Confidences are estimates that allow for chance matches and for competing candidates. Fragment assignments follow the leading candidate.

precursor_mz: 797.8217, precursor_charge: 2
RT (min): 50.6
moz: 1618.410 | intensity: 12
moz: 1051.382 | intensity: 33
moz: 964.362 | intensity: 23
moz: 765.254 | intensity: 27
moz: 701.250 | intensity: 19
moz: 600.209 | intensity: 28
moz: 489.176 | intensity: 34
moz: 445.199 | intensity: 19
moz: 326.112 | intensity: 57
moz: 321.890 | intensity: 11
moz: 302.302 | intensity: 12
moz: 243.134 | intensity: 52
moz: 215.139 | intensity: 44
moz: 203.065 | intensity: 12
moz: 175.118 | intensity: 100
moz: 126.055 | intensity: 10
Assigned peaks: 175.12 = y1 +R | 326.11 = y2 +C(triox) | 489.18 = y3 +Y | 765.25 = y5 +M(ox)E | 1051.38 = y8 +SAQ | 243.13 = b2 +LE | 600.21 = y4-H2O | 215.14 = a2 | 203.07 = int SD
Call: LESDVSAQM(ox)EYC(triox)R
Assignment confidence: 0.90
PTMs: oxidation on M9 and trioxidation on C12
Molecular formula: C62H99N17O28S2
Calculated mass: 1593.6287 Da
Mass error: +0.1 ppm
Explained intensity: 78%
Cleavages seen: 6 of 12
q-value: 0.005
Protein: Fibrinogen beta chain (FGB, P02675)
Location: 212-224
Organism: Homo sapiens
Stretches of unproven order: L1-E2, S3-V5, S6-Q8, M9-E10

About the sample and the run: The sample is from Homo sapiens. Conditions of this sample: material: wound fluid; clinical group: fingertip amputation wound; treatment: silicone finger cap. The digesting enzyme was trypsin. Note that the instrument was Q Exactive HF.